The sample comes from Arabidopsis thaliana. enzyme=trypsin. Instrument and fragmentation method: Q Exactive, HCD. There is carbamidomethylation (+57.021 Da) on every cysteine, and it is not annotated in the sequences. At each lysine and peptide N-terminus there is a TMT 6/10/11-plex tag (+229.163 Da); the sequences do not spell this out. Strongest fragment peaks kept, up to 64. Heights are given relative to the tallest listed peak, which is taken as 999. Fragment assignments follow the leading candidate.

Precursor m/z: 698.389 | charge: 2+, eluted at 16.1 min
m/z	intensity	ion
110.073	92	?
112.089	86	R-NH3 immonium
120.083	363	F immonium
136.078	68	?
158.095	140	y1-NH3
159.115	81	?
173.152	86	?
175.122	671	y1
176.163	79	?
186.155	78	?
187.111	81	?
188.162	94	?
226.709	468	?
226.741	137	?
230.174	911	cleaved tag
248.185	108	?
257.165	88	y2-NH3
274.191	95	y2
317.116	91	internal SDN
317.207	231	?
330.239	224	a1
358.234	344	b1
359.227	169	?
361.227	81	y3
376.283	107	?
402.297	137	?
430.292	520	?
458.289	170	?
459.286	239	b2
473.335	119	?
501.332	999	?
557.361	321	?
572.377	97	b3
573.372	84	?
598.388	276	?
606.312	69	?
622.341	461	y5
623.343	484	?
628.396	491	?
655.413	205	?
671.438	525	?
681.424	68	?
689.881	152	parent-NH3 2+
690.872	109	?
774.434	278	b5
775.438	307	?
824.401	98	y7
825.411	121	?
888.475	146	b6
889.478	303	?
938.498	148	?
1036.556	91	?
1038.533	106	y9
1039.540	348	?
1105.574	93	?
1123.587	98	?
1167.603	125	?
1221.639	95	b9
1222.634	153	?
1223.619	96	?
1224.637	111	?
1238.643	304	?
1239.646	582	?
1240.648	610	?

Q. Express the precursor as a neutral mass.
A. Take the m/z, subtract 1.00728, multiply what remains by 2, and you get 1394.763 Da.

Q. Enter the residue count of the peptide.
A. It has 10 residues.

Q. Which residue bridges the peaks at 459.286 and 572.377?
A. Observed difference: 113.091. Matching residue: leucine or isoleucine (L/I). Residue mass: 113.084.

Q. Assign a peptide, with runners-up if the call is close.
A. QTISDNFSVR
Confidence: very strong

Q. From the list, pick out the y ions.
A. y1, y2, y3, y5, y7 and y9.

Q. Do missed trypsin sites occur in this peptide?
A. Count: 0.